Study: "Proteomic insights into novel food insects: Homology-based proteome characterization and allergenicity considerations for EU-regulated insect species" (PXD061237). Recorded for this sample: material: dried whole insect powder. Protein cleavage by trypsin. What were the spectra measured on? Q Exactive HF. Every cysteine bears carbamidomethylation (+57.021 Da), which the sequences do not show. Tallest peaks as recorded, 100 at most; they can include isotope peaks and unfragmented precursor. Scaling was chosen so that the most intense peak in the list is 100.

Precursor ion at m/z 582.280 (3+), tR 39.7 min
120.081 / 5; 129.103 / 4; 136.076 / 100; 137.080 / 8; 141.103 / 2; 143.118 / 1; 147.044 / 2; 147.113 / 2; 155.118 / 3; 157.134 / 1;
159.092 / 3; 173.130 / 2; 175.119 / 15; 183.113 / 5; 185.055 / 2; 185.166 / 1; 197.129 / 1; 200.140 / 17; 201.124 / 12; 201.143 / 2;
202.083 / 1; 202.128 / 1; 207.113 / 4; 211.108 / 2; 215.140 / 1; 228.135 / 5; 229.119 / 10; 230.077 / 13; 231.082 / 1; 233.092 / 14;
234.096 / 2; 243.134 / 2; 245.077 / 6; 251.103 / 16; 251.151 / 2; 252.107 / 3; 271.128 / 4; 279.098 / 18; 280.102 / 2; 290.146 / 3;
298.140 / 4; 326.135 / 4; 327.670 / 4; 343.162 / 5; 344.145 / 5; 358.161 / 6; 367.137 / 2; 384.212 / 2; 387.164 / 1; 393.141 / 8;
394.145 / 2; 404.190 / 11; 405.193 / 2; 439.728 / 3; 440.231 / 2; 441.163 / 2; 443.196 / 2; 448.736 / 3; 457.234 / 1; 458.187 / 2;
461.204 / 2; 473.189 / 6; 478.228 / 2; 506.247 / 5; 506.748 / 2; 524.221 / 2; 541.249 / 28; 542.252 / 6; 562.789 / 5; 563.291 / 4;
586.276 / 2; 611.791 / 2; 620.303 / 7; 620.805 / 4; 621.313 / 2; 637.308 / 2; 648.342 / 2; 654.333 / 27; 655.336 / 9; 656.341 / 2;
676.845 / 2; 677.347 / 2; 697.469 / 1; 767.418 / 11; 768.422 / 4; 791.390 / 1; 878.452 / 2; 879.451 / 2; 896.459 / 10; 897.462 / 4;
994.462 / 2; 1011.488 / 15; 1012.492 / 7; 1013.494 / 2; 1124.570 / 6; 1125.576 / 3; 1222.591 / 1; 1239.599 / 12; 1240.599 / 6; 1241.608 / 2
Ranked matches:
1. YDNIDLDEILHNDR (very strong)
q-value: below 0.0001 | Measured neutral mass: 1743.818 Da | Stretches of unproven order: Y1-D2
Peak labels: y1 (175.119) | y2 (290.146) | y3 (404.190) | y4 (541.249) | y4++ (271.128) | y5 (654.333) | y5++ (327.670) | y6 (767.418) | y6++ (384.212) | y7 (896.459) | y7++ (448.736) | y8 (1011.488) | y8++ (506.247) | y9 (1124.570) | y9++ (562.789) | y10 (1239.599) | y10++ (620.303) | y11++ (676.845) | b2 (279.098) | b3 (393.141) | y3-NH3 (387.164) | y4-NH3 (524.221) | y5-NH3 (637.308) | y7-H2O (878.452) | y7-H2O++ (439.728) | y8-NH3 (994.462) | y10-NH3++ (611.791) | a2 (251.103) | int(NI-CO) (200.140) | int(ID-CO) (201.124) | int(DN-CO) (202.083) | int(EI-CO) (215.140) | int(NI) (228.135) | int(ID) (229.119) | int(DN) (230.077) | int(EI) (243.134) | int(DE) (245.077) | int(LH) (251.151) | int(HN) (252.107) | int(DNI) (343.162) | int(DLD) (344.145) | int(LDE) (358.161) | int(HND) (367.137) | int(IDLD) (457.234) | int(DNID) (458.187) | int(DLDE) (473.189) | imm. Y (136.076) | imm. Y 13C (137.080) | int(NI-CO) 13C (201.143) | int(ID-CO) 13C (202.128) | int(DN) 13C (231.082) | b2 13C (280.102) | b3 13C (394.145) | y3 13C (405.193) | y7-H2O++ 13C (440.231) | y8++ 13C (506.748) | y4 13C (542.252) | y9++ 13C (563.291) | y10++ 13C (620.805) | y5 13C (655.336) | y5 13C2 (656.341) | y11++ 13C (677.347) | y6 13C (768.422) | y7-H2O 13C (879.451) | y7 13C (897.462) | y8 13C (1012.492) | y8 13C2 (1013.494) | y9 13C (1125.576) | y10 13C (1240.599) | y10 13C2 (1241.608)